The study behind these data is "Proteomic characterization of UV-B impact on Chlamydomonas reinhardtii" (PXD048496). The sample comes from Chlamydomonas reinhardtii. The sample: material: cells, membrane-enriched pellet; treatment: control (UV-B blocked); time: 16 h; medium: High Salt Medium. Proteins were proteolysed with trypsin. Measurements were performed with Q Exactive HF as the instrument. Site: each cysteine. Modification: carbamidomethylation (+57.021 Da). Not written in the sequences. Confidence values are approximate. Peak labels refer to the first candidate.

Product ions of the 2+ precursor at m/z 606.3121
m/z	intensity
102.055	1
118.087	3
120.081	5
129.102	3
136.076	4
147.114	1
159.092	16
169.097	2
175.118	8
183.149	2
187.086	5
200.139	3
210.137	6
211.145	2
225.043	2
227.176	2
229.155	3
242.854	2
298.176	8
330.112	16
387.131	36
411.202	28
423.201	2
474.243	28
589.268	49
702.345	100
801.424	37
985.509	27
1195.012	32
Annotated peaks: y1 175.118, y4 474.243, y5 589.268, y6 702.345, y7 801.424, b3 411.202, imm W 159.092
Candidate: [Gln->pyro-Glu]-QIWVIDGQNR (very strong, 99%)
Modifications: cyclisation to pyroglutamate on the N-terminus | Precursor mass error: +0.1 ppm | Share of listed intensity explained: 61% | Protein match: Elongation factor EF-3 (CHLRE_14g615950v5, A0A2K3CXL2) | Species: Chlamydomonas reinhardtii | Measured neutral mass: 1210.610 Da | Order not fixed by the main ion series: Q1-W3, G7-N9